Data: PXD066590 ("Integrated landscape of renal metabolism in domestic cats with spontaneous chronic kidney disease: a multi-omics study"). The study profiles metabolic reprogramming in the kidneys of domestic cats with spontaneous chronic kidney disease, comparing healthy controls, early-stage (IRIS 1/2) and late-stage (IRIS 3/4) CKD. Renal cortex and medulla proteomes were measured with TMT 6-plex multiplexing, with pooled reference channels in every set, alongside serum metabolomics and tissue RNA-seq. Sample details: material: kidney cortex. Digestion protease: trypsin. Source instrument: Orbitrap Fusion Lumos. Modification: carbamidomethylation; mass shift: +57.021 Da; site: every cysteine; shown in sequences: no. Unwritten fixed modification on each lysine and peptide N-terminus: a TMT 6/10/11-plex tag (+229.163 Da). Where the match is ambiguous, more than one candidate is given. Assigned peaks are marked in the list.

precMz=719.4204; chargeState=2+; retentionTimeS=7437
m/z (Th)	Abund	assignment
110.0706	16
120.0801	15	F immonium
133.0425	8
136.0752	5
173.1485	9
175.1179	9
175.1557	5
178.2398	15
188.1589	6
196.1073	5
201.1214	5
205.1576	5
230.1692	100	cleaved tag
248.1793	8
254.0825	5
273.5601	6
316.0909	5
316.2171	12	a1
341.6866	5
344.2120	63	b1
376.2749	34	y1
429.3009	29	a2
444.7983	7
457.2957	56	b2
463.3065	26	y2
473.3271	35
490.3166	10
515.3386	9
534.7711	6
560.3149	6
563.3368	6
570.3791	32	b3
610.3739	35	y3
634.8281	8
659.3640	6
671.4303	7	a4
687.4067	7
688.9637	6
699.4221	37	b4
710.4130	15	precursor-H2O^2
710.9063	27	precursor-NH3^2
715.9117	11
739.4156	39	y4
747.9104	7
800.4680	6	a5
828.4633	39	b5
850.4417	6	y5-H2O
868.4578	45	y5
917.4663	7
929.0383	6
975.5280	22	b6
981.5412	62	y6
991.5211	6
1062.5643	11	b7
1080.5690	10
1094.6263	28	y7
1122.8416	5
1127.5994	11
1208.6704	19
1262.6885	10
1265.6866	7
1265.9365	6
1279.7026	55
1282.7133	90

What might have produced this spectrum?
NILEEFSK - 0.99

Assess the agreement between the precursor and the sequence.
Expected m/z 719.4213; deviation -1.3 ppm.

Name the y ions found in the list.
y1, y2, y3, y4, y5, y6 and y7.

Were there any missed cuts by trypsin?
The peptide contains none.

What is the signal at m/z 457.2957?
The identity of the m/z 457.2957 peak is b2: the first 2 residues (NI), charge 1+.